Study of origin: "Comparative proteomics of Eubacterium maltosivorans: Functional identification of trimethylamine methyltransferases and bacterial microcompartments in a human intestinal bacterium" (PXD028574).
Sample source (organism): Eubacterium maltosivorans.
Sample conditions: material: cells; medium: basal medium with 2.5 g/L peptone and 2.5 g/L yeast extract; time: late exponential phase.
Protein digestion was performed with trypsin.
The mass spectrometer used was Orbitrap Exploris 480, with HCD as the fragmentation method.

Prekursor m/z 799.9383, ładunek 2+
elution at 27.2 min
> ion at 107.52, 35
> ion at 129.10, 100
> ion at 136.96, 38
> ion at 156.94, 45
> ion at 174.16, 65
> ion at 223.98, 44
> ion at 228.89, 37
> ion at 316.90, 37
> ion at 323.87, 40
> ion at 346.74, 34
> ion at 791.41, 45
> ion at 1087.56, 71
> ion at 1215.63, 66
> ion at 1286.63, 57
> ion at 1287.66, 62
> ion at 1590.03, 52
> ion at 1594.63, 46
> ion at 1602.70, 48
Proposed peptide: KAIAQGFAYYTPIR
Posterior probability: 60%
Alternatives: n/a
Marked peaks: 1087.56 y9, 1215.63 y10, 1286.63 y11, 791.41 prec-NH3(2+)